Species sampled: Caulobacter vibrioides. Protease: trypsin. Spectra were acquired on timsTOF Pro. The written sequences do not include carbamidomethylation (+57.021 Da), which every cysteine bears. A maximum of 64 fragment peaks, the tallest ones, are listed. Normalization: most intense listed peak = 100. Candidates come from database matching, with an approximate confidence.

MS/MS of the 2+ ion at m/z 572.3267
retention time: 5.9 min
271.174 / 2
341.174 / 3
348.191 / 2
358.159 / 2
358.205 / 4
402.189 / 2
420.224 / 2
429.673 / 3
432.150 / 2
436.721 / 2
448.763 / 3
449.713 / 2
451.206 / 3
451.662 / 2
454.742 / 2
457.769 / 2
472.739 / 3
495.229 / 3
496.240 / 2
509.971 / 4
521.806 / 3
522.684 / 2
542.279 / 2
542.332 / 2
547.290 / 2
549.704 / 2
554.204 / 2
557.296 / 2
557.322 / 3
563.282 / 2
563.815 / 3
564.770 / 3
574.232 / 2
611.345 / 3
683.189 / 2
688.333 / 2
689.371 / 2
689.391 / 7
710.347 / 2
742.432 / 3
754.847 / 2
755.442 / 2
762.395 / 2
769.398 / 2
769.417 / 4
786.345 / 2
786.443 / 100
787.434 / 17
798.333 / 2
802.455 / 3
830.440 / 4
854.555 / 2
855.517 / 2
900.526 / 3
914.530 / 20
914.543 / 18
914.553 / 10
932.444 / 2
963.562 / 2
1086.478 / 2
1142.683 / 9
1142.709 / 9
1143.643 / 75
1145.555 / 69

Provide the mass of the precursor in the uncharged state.
Mass (neutral) 1142.639 Da, computed as (m/z − 1.00728) × 2.

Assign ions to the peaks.
341.174 = b3-NH3; 348.191 = b7-NH3 2+; 358.205 = b3; 448.763 = y9-H2O 2+; 457.769 = y9 2+; 521.806 = y10 2+; 563.815 = prec-NH3 2+; 611.345 = b6; 689.391 = y7; 769.417 = b8; 786.443 = y8; 914.543 = y9; 1143.643 = prec

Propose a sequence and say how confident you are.
TQKPGVTGTVR [0.99]